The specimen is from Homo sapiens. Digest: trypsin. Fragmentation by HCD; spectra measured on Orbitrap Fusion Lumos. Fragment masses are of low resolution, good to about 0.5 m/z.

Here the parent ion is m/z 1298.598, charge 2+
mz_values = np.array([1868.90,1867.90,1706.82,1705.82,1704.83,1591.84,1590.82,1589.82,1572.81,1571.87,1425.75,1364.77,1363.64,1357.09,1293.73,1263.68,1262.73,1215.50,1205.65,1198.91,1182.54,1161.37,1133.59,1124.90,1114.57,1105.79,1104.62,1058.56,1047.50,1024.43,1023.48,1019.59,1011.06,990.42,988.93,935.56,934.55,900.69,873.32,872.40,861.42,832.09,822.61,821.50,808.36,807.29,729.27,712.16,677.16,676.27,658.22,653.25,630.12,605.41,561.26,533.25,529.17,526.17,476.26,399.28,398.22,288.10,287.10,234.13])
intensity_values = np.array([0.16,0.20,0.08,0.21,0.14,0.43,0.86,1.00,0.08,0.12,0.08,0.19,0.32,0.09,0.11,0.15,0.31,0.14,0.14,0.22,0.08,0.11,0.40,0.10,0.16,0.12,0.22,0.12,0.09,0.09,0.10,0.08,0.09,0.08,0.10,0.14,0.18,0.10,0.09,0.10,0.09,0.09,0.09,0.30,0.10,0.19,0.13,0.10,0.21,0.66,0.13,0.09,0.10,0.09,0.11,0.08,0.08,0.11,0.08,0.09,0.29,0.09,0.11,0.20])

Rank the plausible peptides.
AEMPDGQYDPETGTGLLCIEELSK, 0.99

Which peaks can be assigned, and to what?
y2 +SK 234.13 | y4 +EL 476.26 | y5 +E 605.41 | y7 +CI 821.50 | y8 +L 934.55 | y9 +L 1047.50 | y10 +G 1104.62 | y11 +T 1205.65 | y12 +G 1262.73 | y13 +T 1363.64 | y15 +PE 1589.82 | y16 +D 1704.83 | y17 +Y 1867.90 | b7 729.27 | y15-H2O 1571.87 | b5-H2O 526.17 | b9-NH3 990.42 | b11-H2O 1215.50 | y7 isotope 822.61 | y8 isotope 935.56 | y10 isotope 1105.79 | y12 isotope 1263.68 | y13 isotope 1364.77 | y15 isotope 1590.82 | y17 isotope 1868.90

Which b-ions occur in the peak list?
b7.

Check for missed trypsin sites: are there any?
No site was missed.